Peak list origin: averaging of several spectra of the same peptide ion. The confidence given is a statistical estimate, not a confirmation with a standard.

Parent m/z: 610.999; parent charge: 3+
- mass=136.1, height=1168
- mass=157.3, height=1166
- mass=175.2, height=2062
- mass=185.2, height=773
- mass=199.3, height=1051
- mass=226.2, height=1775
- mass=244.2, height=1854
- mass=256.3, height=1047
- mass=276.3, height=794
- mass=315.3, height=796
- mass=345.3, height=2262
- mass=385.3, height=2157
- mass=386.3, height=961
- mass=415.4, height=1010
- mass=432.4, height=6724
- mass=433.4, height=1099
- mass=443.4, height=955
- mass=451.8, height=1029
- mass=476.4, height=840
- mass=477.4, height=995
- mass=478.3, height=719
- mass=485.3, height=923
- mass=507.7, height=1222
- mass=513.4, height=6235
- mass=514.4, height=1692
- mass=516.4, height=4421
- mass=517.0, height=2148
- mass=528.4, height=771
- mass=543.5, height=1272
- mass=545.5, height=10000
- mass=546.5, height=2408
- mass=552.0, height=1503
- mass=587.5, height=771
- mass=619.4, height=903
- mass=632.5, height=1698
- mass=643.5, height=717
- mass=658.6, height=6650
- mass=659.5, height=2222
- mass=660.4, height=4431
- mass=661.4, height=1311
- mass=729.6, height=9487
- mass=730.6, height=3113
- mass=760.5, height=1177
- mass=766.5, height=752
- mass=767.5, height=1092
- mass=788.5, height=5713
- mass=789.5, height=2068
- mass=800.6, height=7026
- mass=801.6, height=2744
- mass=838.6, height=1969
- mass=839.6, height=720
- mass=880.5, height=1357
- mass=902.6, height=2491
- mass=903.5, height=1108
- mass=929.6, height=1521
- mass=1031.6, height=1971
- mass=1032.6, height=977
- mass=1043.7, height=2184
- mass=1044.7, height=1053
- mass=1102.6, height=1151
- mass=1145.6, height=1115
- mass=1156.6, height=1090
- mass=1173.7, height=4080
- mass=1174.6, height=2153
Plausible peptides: {"RVEQFQNEAAILSGLR": 0.99}
Mods: none | Chemical formula: C79H131N25O25 | Explained intensity: 79% | Order not shown by the fragments: R1-V2, G14-L15
Explained peaks: 175.2 (y1); 345.3 (y3); 432.4 (y4); 545.5 (y5); 658.6 (y6); 729.6 (y7); 800.6 (y8); 929.6 (y9); 1043.7 (y10); 256.3 (b2); 385.3 (b3); 513.4 (b4); 660.4 (b5); 902.6 (b7); 451.8 (b7^2+); 1031.6 (b8); 516.4 (b8^2+); 1102.6 (b9); 552.0 (b9^2+); 1173.7 (b10); 587.5 (b10^2+); 157.3 (y1-H2O); 528.4 (y5-NH3); 643.5 (b5-NH3); 485.3 (a4); 632.5 (a5); 760.5 (a6); 788.5 (b6 or y14^2+); 433.4 (y4 iso1); 514.4 (b4 iso1); 546.5 (y5 iso1); 659.5 (y6 iso1); 661.4 (b5 iso1); 730.6 (y7 iso1); 801.6 (y8 iso1); 903.5 (b7 iso1); 1032.6 (b8 iso1); 1044.7 (y10 iso1); 1174.6 (b10 iso1)

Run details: The sample analysed here came from Zea mays. Note that fragmentation was by HCD. Low-resolution MS/MS; allow 0.5 m/z on fragment masses.